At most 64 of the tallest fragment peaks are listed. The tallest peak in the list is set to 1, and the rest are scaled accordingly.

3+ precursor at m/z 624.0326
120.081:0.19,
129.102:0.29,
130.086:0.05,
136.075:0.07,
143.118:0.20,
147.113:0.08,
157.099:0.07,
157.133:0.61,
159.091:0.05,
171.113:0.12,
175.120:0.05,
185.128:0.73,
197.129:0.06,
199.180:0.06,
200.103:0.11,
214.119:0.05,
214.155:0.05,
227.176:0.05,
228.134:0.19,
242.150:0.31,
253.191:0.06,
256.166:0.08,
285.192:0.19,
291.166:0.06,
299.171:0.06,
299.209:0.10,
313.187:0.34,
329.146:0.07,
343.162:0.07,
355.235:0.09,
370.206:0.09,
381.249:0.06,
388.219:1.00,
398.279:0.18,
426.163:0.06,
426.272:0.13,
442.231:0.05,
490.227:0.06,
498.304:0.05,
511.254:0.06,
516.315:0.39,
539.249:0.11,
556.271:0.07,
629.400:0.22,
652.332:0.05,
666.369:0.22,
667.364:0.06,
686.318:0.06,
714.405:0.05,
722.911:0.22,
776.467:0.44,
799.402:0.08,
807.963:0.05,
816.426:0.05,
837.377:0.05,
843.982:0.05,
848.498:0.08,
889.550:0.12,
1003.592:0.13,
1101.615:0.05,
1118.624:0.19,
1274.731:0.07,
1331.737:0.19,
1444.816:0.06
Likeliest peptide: LAAGILGGVDNLFIKPGSK
Confidence in the match: confident, 99%
Runners-up: none in contention
Elemental formula: C86H144N22O24; Precursor mass error: +1.9 ppm; Share of listed intensity explained: 84%; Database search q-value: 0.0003; Source protein: rRNA 2'-O-methyltransferase fibrillarin (NOP1, A0ABP0BS61); Location: 146-164; Order not shown by the fragments: L1-A2, G7-V9, G17-S18
Explained peaks:
* 120.081 = Imm-F
* 129.102 = y1-H2O
* 130.086 = y1-NH3
* 143.118 = int GI-CO
* 147.113 = y1
* 157.099 = int GV
* 157.133 = a2
* 171.113 = int GI
* 185.128 = b2
* 199.180 = int IL-CO
* 200.103 = int AAG
* 214.119 = int GGV
* 227.176 = int IL
* 228.134 = int NL
* 242.150 = int AGI
* 256.166 = b3
* 285.192 = a4
* 291.166 = y3
* 313.187 = b4
* 329.146 = int VDN
* 343.162 = int DNL
* 355.235 = int AGIL
* 370.206 = y4-H2O
* 388.219 = y4
* 398.279 = a5
* 426.272 = b5
* 442.231 = int VDNL
* 490.227 = int DNLF
* 498.304 = y5-H2O
* 516.315 = y5
* 629.400 = y6
* 666.369 = y13^2
* 714.405 = y14-NH3^2
* 722.911 = y14^2
* 776.467 = y7
* 807.963 = y16^2
* 889.550 = y8
* 1003.592 = y9
* 1118.624 = y10
* 1331.737 = y13
* 1444.816 = y14

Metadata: Sampled organism(s): Sporothrix sp. Digestion: trypsin. Acquired on Orbitrap Exploris 480 with HCD.